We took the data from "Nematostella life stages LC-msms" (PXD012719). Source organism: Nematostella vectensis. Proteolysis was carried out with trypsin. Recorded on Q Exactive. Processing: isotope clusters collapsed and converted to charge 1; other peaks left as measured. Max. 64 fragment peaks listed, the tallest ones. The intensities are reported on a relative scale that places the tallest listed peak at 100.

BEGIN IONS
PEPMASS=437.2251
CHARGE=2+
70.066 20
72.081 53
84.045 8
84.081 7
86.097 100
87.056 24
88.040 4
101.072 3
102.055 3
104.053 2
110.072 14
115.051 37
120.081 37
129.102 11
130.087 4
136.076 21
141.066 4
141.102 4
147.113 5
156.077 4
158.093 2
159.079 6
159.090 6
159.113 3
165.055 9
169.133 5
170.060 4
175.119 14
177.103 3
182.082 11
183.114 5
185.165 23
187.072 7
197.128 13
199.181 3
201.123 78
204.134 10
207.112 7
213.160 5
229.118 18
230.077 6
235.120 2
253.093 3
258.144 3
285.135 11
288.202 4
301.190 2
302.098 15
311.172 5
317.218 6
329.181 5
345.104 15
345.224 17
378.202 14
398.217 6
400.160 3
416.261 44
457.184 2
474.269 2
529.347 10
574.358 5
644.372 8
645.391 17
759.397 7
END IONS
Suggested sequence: [Carbamyl]-ADDIAGIR (high, 90%)
Chemical formula: C35H60N12O14
Calculated monoisotopic mass: 872.4352 Da
Bond coverage: 7 of 7
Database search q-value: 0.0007
Neutral mass: 872.436 Da
Order taken from the database: none
Fragment assignments:
m/z 86.097: imm. L/I
m/z 87.056: a_1
m/z 88.040: imm. D
m/z 115.051: b_1
m/z 158.093: y_1-NH3
m/z 175.119: y_1
m/z 230.077: b_2
m/z 288.202: y_2
m/z 345.104: b_3
m/z 345.224: y_3
m/z 416.261: y_4
m/z 529.347: y_5
m/z 644.372: y_6
m/z 759.397: y_7